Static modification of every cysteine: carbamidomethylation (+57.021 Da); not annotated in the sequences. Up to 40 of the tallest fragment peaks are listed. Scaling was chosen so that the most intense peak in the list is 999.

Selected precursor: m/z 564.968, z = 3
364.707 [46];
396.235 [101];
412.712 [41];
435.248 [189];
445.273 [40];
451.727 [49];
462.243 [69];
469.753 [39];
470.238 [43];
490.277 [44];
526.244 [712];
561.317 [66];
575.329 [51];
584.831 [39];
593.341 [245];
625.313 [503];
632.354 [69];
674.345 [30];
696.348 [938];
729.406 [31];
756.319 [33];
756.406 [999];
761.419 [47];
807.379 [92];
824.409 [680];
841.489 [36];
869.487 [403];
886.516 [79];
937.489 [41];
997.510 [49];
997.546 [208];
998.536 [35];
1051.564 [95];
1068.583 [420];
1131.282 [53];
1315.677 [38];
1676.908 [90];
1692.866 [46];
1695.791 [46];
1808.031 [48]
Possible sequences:
#1 HIQK[hydroxyisobutyryl]YLQAVGM[Oxidation]FR [90%]
Modified residues: hydroxyisobutyrylation on K4 and oxidation on M11
Calculated monoisotopic mass: 1691.8817 Da
Matched intensity: 86%
Bonds covered: 6 of 12
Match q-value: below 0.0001
Order not fixed by the main ion series: H1-K4, G10-R13
Labelled peaks:
364.707 [46] ?;
396.235 [101] ?;
412.712 [41] y7^2+;
435.248 [189] b6^2+;
445.273 [40] ?;
451.727 [49] ?;
462.243 [69] y4-CH4SO;
469.753 [39] ?;
470.238 [43] ?;
490.277 [44] b7-H2O^2+;
526.244 [712] y4;
561.317 [66] y5-CH4SO;
575.329 [51] b4-H2O;
584.831 [39] ?;
593.341 [245] b4;
625.313 [503] y5;
632.354 [69] y6-CH4SO;
674.345 [30] ?;
696.348 [938] y6;
729.406 [31] ?;
756.319 [33] ?;
756.406 [999] b5;
761.419 [47] ?;
807.379 [92] y7-NH3;
824.409 [680] y7;
841.489 [36] a6;
869.487 [403] b6;
886.516 [79] ?;
937.489 [41] y8;
997.510 [49] ?;
997.546 [208] b7;
998.536 [35] ?;
1051.564 [95] b8-NH3;
1068.583 [420] b8;
1131.282 [53] ?;
1315.677 [38] ?;
1676.908 [90] ?;
1692.866 [46] ?;
1695.791 [46] ?;
1808.031 [48] ?

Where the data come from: The sample under study is from Mus musculus. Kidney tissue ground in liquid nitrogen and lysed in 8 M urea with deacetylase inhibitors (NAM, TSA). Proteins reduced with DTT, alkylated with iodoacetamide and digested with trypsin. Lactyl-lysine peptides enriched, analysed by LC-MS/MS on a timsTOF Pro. Conditions of this sample: material: kidney. The proteins underwent trypsin digestion. Tandem mass spectra were obtained on timsTOF Pro. Where isotope peaks gave a fragment's charge, it was converted to its singly charged m/z.